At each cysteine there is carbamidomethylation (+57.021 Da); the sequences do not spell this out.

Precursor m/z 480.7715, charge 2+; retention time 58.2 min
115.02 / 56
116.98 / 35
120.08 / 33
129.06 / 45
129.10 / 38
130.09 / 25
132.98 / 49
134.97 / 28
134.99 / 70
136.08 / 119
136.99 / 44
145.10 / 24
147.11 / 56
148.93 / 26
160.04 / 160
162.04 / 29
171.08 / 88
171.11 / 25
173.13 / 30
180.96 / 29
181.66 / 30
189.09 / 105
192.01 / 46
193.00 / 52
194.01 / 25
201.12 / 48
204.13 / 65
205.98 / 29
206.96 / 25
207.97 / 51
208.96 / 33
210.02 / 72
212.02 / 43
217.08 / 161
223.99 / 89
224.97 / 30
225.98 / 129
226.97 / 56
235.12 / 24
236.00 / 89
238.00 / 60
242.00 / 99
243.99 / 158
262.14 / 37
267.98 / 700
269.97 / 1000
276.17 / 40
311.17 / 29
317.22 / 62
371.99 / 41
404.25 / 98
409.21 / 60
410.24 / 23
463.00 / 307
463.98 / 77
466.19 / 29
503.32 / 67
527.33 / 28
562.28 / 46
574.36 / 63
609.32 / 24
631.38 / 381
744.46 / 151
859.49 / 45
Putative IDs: {"TDIGAVSLGK": "99%"}
PTMs: none | Calculated mass: 959.5288 Da | Mass error: -0.3 ppm | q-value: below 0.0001 | Protein match: Uncharacterized RNA pseudouridine synthase Rv1711 (Rv1711, P9WHQ1) | Protein positions: 222-231 | Protein's organism: Mycobacterium tuberculosis
Marked peaks: 631.38: y7, 217.08: b2, 744.46: y8, 189.09: a2, 404.25: y4, 503.32: y5, 204.13: y2, 574.36: y6, 317.22: y3, 147.11: y1, 859.49: y9, 129.10: y1-H2O, 130.09: y1-NH3

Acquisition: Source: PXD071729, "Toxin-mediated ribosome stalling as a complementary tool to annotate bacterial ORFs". The sample was taken from Mycobacterium tuberculosis H37Rv. Digest: trypsin. Instrument: Orbitrap Eclipse.